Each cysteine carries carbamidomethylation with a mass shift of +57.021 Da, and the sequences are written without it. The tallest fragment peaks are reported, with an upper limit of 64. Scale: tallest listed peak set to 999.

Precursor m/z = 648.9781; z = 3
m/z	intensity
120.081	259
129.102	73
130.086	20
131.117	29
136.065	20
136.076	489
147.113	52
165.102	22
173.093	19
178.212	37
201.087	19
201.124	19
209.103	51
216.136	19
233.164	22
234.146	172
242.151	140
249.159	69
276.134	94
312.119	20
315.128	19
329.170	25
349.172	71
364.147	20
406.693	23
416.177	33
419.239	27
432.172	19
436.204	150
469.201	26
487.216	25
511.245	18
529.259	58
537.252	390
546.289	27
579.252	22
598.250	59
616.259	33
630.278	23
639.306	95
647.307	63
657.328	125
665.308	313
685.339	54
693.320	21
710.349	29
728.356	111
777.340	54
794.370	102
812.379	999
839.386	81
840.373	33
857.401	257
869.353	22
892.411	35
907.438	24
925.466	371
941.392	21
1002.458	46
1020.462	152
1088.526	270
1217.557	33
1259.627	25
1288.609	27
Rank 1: LQTADQAEYLFQTSDSK (confident)
Modified residues: none
Calculated monoisotopic mass: 1943.9113 Da
Precursor neutral mass: 1943.912 Da
Matched peaks: 147.113 [y1], 234.146 [y2], 349.172 [y3], 436.204 [y4], 537.252 [y5], 665.308 [y6], 812.379 [y7], 406.693 [y7^2], 925.466 [y8], 1088.526 [y9], 1217.557 [y10], 1288.609 [y11], 242.151 [b2], 529.259 [b5], 657.328 [b6], 728.356 [b7], 857.401 [b8], 1020.462 [b9], 129.102 [y1-H2O], 130.086 [y1-NH3], 216.136 [y2-H2O], 647.307 [y6-H2O], 794.370 [y7-H2O], 511.245 [b5-H2O], 639.306 [b6-H2O], 710.349 [b7-H2O], 839.386 [b8-H2O], 840.373 [b8-NH3], 1002.458 [b9-H2O], 173.093 [TA internal], 201.087 [AE internal], 276.134 [FQ internal], 315.128 [ADQ internal], 416.177 [QTAD internal], 432.172 [QTSD internal], 120.081 [immonium F], 136.076 [immonium Y]

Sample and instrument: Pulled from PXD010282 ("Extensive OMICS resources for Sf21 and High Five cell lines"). Species listed for the study: Spodoptera frugiperda and Trichoplusia ni. The sample: strain: High Five; material: cells; extract: tryptic peptides, high pH reversed-phase prefractionated; method: MaxQuant Andromeda peak list, HCD FTMS. The protein sample was treated with trypsin for digestion. The peak lists were processed by MaxQuant, which moves fragments of known charge to their 1+ m/z.